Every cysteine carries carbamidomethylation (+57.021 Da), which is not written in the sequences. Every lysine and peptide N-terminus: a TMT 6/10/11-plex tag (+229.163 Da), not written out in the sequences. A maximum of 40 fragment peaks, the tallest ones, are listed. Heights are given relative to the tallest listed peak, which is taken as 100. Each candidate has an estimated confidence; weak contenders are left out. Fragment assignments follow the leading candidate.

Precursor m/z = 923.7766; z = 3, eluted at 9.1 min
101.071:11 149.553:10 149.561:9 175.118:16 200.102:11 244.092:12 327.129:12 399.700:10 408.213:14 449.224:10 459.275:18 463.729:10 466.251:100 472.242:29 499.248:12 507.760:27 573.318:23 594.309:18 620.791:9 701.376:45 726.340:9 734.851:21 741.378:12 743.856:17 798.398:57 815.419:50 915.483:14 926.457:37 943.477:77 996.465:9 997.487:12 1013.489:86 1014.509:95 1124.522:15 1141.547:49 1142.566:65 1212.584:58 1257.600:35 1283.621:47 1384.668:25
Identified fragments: 175.118 y1 +R | 466.251 y4 +PGH | 594.309 y5 +Q | 741.378 y6 +F | 798.398 y7 +G | 399.700 y7++ | 926.457 y8 +Q | 463.729 y8++ | 1013.489 y9 +S | 1141.547 y10 +Q | 1212.584 y11 +A | 1283.621 y12 +A | 1384.668 y13 +T | 459.275 b2 +TQ | 573.318 b3 +N | 701.376 b4 +Q | 815.419 b5 +N | 943.477 b6 +Q | 1014.509 b7 +A | 1142.566 b8 +Q | 1257.600 b9 +D | 449.224 y4-NH3 | 996.465 y9-NH3 | 1124.522 y10-NH3 | 997.487 b7-NH3 | 915.483 a6 | 200.102 QA internal | 244.092 QD internal | 101.071 immonium Q
Putative peptide: TQNQNQAQDQTAAQSQGFQPGHR, probability 99%
Molecular formula: C110[13C]4H178N39[15N]O41
Theoretical neutral mass: 2768.3178 Da
Error: -3.5 ppm
Backbone bonds with an ion: 19 of 22
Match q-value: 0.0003
Protein match: RNB domain-containing protein (CTHT_0027950, G0S7F4)
Protein positions: 293-315
Measured neutral mass: 2768.308 Da

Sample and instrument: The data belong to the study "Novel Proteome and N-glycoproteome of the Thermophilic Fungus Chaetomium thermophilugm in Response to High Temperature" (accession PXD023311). Sample source (organism): Thermochaetoides thermophila. Mycelium ground in liquid nitrogen, phenol extraction, trypsin digestion, TMT-10plex labelling, high-pH reversed-phase fractionation; HILIC glycopeptide enrichment with PNGase F deglycosylation; nanoLC-MS/MS data-dependent acquisition on Orbitrap. Sample details: strain: CGMCC 3.17990; material: mycelium; medium: CCM medium; time: 3 days growth; temperature: 30, 50 and 55 °C mixed in one TMT set; fraction: 12. The proteins had been digested by trypsin. Instrument = Q Exactive Plus; fragmentation = HCD.